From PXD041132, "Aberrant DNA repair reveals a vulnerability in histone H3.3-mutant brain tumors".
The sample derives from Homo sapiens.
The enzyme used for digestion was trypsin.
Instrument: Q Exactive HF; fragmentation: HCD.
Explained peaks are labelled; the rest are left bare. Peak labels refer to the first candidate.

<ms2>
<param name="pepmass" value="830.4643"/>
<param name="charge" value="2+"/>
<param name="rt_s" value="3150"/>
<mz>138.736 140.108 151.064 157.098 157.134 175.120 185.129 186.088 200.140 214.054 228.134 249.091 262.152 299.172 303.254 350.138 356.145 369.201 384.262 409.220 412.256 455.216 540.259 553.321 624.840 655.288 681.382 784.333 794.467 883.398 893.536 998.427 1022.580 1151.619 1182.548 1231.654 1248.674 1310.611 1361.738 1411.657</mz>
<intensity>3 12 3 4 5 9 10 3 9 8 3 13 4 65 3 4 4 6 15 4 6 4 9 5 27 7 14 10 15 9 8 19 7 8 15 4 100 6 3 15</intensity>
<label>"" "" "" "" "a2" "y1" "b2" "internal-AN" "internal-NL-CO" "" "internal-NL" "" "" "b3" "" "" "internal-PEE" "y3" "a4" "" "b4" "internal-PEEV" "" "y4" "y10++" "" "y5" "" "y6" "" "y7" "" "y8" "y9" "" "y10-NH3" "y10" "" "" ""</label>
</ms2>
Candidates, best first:
  LANLPEEVIQK(prop)GHR, probability 90%
Mods: propionylation on K11
Theoretical neutral mass: 1658.9104 Da
Precursor error: +2.2 ppm
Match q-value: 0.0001
Source protein: DNA mismatch repair protein Msh6 (MSH6, P52701)
Species: Homo sapiens
Residues whose order the peaks leave open: L1-A2, G12-H13